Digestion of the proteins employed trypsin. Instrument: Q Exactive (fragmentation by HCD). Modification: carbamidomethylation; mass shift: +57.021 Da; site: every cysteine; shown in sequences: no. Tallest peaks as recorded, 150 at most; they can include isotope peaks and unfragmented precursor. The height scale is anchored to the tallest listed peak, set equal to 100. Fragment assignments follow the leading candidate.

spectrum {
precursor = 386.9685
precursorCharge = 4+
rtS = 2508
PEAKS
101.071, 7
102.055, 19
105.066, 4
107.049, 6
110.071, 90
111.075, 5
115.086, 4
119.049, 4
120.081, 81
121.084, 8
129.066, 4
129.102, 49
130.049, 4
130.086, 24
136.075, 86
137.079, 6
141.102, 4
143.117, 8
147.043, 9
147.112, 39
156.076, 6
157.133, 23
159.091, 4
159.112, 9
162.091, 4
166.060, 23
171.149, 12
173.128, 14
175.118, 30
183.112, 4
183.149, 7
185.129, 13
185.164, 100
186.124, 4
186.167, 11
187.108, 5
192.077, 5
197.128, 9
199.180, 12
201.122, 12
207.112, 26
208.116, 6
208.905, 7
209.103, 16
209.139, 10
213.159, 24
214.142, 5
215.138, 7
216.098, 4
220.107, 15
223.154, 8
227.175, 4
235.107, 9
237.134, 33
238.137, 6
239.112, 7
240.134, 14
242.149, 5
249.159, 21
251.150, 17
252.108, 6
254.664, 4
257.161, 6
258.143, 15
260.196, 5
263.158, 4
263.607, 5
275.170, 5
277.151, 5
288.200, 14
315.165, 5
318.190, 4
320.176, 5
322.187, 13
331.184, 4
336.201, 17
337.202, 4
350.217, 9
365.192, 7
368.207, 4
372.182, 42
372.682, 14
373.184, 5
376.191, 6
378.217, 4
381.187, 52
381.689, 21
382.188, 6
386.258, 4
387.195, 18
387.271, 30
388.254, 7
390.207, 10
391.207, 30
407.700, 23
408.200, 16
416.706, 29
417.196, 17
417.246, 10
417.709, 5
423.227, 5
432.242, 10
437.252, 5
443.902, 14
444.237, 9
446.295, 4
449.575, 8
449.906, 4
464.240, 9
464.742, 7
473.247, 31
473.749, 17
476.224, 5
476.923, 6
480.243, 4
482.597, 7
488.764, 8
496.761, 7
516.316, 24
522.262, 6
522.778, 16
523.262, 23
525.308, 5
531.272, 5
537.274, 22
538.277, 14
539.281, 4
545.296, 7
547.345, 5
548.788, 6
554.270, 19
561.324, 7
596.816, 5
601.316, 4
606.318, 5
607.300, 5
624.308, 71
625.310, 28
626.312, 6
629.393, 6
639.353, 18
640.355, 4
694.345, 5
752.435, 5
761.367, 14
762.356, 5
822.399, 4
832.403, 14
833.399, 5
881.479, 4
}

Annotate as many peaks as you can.
ion	m/z
immonium Q	101.071
immonium E	102.055
immonium H	110.071
immonium H 13C	111.075
y1-18	129.102
y1-17	130.086
y1	147.112
a2	171.149
y2-18	257.161
y2-17	258.143
y4^2+	263.158
y2	275.170
b3-18	318.190
y5^2+	320.176
b3	336.201
b3 13C	337.202
y6-17^2+	368.207
y7-18^2+	432.242
y11^3+	449.575
y11^3+ 13C	449.906
y12^3+	482.597
y8-17^2+	496.761
y4	525.308
y9^2+	548.788
y10-17^2+	596.816
y5	639.353
y5 13C	640.355
y6	752.435
y7	881.479

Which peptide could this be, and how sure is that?
VVHLSQEINHLQK [secure]

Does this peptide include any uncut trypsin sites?
Zero missed sites.

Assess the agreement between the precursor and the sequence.
Calculated m/z: 386.9690; error: -1.4 ppm.

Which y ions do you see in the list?
y1, y2, y4, y5, y6, y7, y9, y11 and y12.